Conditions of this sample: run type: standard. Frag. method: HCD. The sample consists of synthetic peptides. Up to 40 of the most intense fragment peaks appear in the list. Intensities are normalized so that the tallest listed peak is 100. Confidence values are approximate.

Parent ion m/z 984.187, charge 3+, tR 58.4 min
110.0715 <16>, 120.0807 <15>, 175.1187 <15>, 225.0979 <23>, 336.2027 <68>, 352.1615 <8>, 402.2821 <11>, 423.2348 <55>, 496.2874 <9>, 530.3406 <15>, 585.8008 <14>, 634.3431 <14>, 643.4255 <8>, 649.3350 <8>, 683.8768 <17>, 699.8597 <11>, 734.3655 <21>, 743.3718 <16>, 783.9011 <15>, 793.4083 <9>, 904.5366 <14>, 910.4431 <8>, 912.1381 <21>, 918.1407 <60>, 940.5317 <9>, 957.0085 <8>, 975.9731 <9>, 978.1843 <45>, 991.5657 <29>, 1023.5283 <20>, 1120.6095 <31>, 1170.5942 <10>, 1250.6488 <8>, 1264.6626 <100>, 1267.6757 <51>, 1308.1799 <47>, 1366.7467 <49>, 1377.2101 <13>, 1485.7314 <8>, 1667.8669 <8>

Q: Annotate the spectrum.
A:
| m/z | ion |
|---|---|
| 175.12 | y1 |
| 402.28 | y3 |
| 530.34 | y4 |
| 643.43 | y5 |
| 904.54 | y7 |
| 991.57 | y8 |
| 496.29 | y8 2+ |
| 1120.61 | y9 |
| 1267.68 | y10 |
| 634.34 | y10 2+ |
| 1366.75 | y11 |
| 683.88 | y11 2+ |
| 1667.87 | y14 |
| 1264.66 | y21 2+ |
| 1308.18 | y22 2+ |
| 918.14 | y23 3+ |
| 336.20 | b3 |
| 423.23 | b4 |
| 649.34 | b6 |
| 910.44 | b8 |
| 1023.53 | b9 |
| 1170.59 | b10 |
| 585.80 | b10 2+ |
| 699.86 | b12 2+ |
| 1485.73 | b13 |
| 743.37 | b13 2+ |
| 1250.65 | y10-NH3 |
| 734.37 | b13-H2O 2+ |
| 783.90 | b14-H2O 2+ |
| 978.18 | prec-H2O 3+ |
| 225.10 | internal HS |
| 110.07 | imm H |
| 120.08 | imm F |

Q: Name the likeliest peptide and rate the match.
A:
1) VVHSPEFNLFLDSVVFESNFIQVKR	99%